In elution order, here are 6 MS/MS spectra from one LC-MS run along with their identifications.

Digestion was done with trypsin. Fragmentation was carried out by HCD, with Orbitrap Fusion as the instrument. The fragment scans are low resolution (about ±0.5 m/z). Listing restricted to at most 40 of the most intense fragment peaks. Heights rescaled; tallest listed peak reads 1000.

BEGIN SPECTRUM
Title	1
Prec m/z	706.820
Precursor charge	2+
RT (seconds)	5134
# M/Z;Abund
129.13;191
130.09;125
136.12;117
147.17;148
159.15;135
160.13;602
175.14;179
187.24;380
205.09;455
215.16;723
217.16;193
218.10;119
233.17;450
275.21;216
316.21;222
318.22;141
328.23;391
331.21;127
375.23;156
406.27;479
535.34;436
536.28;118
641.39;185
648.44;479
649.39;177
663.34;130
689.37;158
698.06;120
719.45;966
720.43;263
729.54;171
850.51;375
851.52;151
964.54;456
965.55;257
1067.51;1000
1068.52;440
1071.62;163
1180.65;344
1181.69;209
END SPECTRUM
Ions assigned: 147.17 (y1 +K) | 275.21 (y3 +GA) | 406.27 (y4 +M) | 535.34 (y5 +E) | 648.44 (y6 +I) | 719.45 (y7 +A) | 850.51 (y8 +M) | 964.54 (y9 +N) | 1067.51 (y10 +C) | 1180.65 (y11 +L) | 641.39 (y12^2 +T) | 233.17 (b2 +MT) | 129.13 (y1-18) | 215.16 (b2-18) | 328.23 (b3-18) | 205.09 (a2) | 318.22 (a3) | 698.06 (precursor-18^2) | 536.28 (y5 iso1) | 649.39 (y6 iso1) | 720.43 (y7 iso1) | 851.52 (y8 iso1) | 965.55 (y9 iso1) | 1068.52 (y10 iso1) | 1181.69 (y11 iso1)
Proposed peptide: MTLCNMAIEMGAK
Probability correct: 90%
Measured neutral mass: 1411.625 Da

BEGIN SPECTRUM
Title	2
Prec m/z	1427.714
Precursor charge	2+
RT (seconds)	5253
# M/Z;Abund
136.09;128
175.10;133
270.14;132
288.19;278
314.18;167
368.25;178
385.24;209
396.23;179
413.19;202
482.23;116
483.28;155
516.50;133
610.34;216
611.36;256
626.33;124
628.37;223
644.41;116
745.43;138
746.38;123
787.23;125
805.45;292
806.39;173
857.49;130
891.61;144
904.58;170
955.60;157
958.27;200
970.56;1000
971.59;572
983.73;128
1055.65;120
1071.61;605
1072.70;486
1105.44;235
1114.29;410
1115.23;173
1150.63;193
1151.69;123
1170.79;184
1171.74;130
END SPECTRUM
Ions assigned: 175.10 (y1 +R) | 288.19 (y2 +L) | 644.41 (y5 +QID) | 745.43 (y6 +T) | 970.56 (y8 +PQ) | 1071.61 (y9 +T) | 1170.79 (y10 +V) | 1114.29 (y21^2) | 314.18 (b3 +QAN) | 413.19 (b4 +V) | 628.37 (b6 +SQ) | 270.14 (y2-18) | 626.33 (y5-18) | 396.23 (b4-17) | 482.23 (b5-18) | 483.28 (b5-17) | 610.34 (b6-18) | 611.36 (b6-17) | 385.24 (a4 or y3-18) | 971.59 (y8 iso1) | 1072.70 (y9 iso1) | 1171.74 (y10 iso1)
Proposed peptide: QANVSQPDTPFGGGQTVVTPQTQIDLR
Probability correct: 90%
Calculated monoisotopic mass: 2853.4257 Da
Matched intensity: 67%
Measured neutral mass: 2853.413 Da
Order not fixed by the main ion series: Q1-N3, S5-Q6, P7-V17, P20-Q21, Q23-D25

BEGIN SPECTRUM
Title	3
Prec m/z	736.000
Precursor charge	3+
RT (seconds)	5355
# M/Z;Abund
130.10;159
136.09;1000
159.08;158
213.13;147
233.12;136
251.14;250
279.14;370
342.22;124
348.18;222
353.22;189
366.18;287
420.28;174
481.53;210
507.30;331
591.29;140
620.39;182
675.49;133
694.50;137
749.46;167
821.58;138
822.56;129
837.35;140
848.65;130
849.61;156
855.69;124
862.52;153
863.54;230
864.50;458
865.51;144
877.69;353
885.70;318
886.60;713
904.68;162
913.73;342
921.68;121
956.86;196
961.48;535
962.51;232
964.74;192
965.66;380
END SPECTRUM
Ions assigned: 420.28 (y4) | 507.30 (y5 +S) | 620.39 (y6 +L) | 749.46 (y7 +E) | 864.50 (y8 +D) | 961.48 (y9 +P) | 481.53 (y9^2) | 913.73 (y16^2) | 904.68 (y16-18^2) | 251.14 (b3-17) | 136.09 (immonium Y) | 865.51 (y8 iso1) | 962.51 (y9 iso1)
Proposed peptide: (-17.03)-QVGLENYAHSYPDELSGGMR
Probability correct: 90%
Calculated monoisotopic mass: 2204.9797 Da
Matched intensity: 42%
Measured neutral mass: 2204.978 Da
Order not fixed by the main ion series: Q1-L4, E5-Y11, G17-R20

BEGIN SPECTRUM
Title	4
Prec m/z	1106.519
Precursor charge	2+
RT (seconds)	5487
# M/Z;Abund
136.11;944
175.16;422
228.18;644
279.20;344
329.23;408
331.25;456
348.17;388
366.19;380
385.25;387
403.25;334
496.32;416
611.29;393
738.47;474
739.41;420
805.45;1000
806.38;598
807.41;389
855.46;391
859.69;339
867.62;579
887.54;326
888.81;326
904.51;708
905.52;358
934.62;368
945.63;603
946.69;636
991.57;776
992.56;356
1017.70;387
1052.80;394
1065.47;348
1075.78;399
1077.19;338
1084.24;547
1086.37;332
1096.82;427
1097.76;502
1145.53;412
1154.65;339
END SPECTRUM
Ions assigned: 175.16 (y1 +R) | 403.25 (y3 +EV) | 934.62 (y8) | 991.57 (y9 +G) | 1154.65 (y10 +Y) | 1097.76 (precursor-18^2) | 136.11 (immonium Y) | 992.56 (y9 iso1)
Proposed peptide: GNNGDTLDLGTYGTTTLDEVR
Probability correct: 90%
Calculated monoisotopic mass: 2211.0291 Da
Matched intensity: 22%
Measured neutral mass: 2211.023 Da
Order not fixed by the main ion series: G1-T11, T14-D18, E19-V20

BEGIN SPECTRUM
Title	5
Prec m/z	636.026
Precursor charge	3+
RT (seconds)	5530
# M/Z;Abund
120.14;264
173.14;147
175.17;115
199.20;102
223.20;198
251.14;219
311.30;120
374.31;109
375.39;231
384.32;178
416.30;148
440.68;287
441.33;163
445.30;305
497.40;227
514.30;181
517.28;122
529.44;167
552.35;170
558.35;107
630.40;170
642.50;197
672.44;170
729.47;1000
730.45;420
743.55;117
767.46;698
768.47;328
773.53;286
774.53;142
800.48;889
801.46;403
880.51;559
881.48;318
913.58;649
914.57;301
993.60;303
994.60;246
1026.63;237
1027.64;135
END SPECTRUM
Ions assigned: 175.17 (y1 +R) | 374.31 (y3 +QA) | 445.30 (y4 +A) | 558.35 (y5 +L) | 672.44 (y6 +N) | 729.47 (y7 +G) | 800.48 (y8 +A) | 913.58 (y9 +L) | 1026.63 (y10 +L) | 514.30 (y10^2) | 251.14 (b2 +HI) | 552.35 (b5 +PGF) | 767.46 (b7 +SQ) | 384.32 (b7^2) | 880.51 (b8 +I) | 993.60 (b9 +L) | 497.40 (b9^2) | 223.20 (a2 or y4^2) | 630.40 (precursor-18^3) | 120.14 (immonium F) | 730.45 (y7 iso1) | 768.47 (b7 iso1) | 801.46 (y8 iso1) | 881.48 (b8 iso1) | 914.57 (y9 iso1) | 1027.64 (y10 iso1)
Proposed peptide: HIPGFSQILLAGNLAQAR
Probability correct: 99%
Calculated monoisotopic mass: 1905.0585 Da
Matched intensity: 78%
Measured neutral mass: 1905.056 Da
Order not fixed by the main ion series: H1-I2, P3-F5, S6-Q7, Q16-A17

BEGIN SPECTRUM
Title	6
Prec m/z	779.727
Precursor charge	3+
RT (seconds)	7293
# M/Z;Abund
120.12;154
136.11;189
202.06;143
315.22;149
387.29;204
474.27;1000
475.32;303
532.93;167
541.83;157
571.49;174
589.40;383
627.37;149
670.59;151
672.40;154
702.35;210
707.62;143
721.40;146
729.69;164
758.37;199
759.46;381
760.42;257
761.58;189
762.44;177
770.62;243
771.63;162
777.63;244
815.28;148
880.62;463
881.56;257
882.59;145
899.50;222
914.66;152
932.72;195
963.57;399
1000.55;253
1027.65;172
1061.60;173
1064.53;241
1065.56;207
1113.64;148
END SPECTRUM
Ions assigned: 474.27 (y4) | 702.35 (y6 +ID) | 759.46 (y7 +G) | 963.57 (y9 +GM(+15.99)) | 1064.53 (y10 +T) | 532.93 (y10^2) | 202.06 (b2 +NS) | 315.22 (b3 +L) | 1061.60 (b10) | 914.66 (b9-18) | 707.62 (b14-18^2) | 589.40 (y5 or y11^2) | 932.72 (b18^2 or b9) | 120.12 (immonium F) | 475.32 (y4 iso1) | 1065.56 (y10 iso1)
Proposed peptide: NSLGNLFSVEVLTGM(+15.99)GIDPAMR
Probability correct: 90%
Calculated monoisotopic mass: 2336.1505 Da
Matched intensity: 48%
Measured neutral mass: 2336.159 Da
Order not fixed by the main ion series: N1-S2, G4-E10, V11-L12, G14-M15, I17-D18, P19-R22